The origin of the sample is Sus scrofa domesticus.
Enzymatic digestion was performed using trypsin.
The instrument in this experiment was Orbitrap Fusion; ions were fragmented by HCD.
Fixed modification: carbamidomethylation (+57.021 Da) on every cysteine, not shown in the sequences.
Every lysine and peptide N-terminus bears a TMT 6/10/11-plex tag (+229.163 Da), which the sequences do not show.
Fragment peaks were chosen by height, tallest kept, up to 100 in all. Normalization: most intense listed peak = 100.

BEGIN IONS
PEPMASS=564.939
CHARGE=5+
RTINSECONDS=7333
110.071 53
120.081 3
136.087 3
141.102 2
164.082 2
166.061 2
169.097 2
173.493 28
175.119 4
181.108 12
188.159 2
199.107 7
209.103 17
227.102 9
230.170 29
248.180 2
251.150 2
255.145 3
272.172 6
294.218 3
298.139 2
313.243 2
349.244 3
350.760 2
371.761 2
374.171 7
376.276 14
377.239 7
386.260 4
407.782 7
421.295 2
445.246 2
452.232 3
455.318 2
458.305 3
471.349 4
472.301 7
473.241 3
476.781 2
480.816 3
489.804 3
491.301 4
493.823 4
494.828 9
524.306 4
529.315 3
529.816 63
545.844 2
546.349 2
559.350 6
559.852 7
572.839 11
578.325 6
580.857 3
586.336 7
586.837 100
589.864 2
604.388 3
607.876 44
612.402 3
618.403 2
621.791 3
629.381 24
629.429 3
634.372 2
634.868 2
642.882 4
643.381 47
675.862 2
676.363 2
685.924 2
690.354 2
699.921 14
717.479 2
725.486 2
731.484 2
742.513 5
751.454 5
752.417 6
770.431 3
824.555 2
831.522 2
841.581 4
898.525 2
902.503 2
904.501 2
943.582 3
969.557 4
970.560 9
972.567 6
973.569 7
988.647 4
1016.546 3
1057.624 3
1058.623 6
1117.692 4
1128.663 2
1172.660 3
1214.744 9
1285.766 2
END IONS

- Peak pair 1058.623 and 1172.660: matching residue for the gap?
  Spacing 114.037 -> asparagine (N), residue mass 114.043.

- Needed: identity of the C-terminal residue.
  Residue: arginine (R).

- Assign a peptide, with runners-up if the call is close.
  KLNEDNLLHAPEFVIKPR
Probability correct: 99%
Other candidates: n/a

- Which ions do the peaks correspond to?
  175.119 -> y1, 272.172 -> y2, 629.429 -> y3, 742.513 -> y4, 371.761 -> y4++, 841.581 -> y5, 421.295 -> y5++, 988.647 -> y6, 494.828 -> y6++, 1117.692 -> y7, 559.350 -> y7++, 1214.744 -> y8, 607.876 -> y8++, 294.218 -> b1++, 350.760 -> b2++, 407.782 -> b3++, 472.301 -> b4++, 1058.623 -> b5, 529.816 -> b5++, 1172.660 -> b6, 586.837 -> b6++, 643.381 -> b7++, 699.921 -> b8++, 255.145 -> y2-NH3, 612.402 -> y3-NH3, 725.486 -> y4-NH3, 824.555 -> y5-NH3, 578.325 -> b6-NH3++, 634.372 -> b7-H2O++, 634.868 -> b7-NH3++, 141.102 -> internal AP-CO, 169.097 -> internal AP, 181.108 -> internal HA-CO, 199.107 -> internal PE-CO, 209.103 -> internal HA, 227.102 -> internal PE, 251.150 -> internal LH, 298.139 -> internal APE, 374.171 -> internal PEF, 455.318 -> internal KP, 471.349 -> internal IK, 473.241 -> internal PEFV, 943.582 -> internal PEFVIK, 110.071 -> H immonium, 120.081 -> F immonium, 230.170 -> intact tag, 559.852 -> y7++ 13C

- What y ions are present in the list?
  y1, y2, y3, y4, y5, y6, y7 and y8.

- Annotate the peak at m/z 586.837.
  m/z 586.837 is labelled b6++, which refers to the first 6 residues (KLNEDN), charge 2+.